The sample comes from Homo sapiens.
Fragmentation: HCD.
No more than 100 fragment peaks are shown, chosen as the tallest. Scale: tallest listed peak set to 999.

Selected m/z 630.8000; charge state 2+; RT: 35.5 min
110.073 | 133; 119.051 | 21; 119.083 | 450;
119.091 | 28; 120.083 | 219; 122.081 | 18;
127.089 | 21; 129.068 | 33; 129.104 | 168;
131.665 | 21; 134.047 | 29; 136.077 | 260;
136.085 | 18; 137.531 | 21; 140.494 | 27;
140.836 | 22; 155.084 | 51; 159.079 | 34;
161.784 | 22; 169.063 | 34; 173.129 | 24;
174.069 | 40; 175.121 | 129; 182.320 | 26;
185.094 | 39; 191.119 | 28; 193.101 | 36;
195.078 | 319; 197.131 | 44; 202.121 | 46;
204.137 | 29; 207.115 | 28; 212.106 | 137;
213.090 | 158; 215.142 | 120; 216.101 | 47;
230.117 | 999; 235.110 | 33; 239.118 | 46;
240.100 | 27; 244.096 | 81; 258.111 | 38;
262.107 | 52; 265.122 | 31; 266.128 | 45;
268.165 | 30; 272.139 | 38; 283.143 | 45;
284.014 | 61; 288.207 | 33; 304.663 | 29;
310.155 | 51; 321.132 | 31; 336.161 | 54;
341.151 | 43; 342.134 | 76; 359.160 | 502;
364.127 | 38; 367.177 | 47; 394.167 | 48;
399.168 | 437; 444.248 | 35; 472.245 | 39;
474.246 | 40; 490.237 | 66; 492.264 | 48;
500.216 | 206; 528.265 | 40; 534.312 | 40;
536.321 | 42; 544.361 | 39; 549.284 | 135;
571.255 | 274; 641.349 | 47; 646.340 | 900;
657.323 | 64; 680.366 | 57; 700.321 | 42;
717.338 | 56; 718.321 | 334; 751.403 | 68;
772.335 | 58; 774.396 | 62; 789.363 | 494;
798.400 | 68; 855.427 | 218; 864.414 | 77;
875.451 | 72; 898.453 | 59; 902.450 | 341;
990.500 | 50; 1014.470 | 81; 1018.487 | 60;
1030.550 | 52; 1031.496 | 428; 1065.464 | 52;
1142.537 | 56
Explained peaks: y1 = 134.047 | y2 = 262.107 | y3 = 399.168 | y4 = 500.216 | y5 = 571.255 | y6 = 718.321 | y7 = 789.363 | y8 = 902.450 | y9 = 1031.496 | b2 = 230.117 | b3 = 359.160 | b4 = 472.245 | y2-18 = 244.096 | y6-18 = 700.321 | y7-17 = 772.335 | y9-17 = 1014.470 | y10-17 = 1142.537 | b2-18 = 212.106 | b2-17 = 213.090 | b3-18 = 341.151 | b3-17 = 342.134 | a2 = 202.121 | a4 = 444.248 | int TH = 239.118 | int QE-18 = 240.100 | int QE = 258.111 | int HQ = 266.128 | int ATH = 310.155 | int THQ = 367.177 | imm. H = 110.073 | imm. F = 120.083
Proposed peptide: TQELAFATHQD
Estimated confidence: secure
Molecular formula: C54H81N15O20 | Calculated monoisotopic mass: 1259.5782 Da | Explained intensity: 52% | Backbone bonds with an ion: 9 of 10 | Source protein: Dedicator of cytokinesis protein 7 (DOCK7, Q96N67) | Position in protein: 2004-2014 | Species: Homo sapiens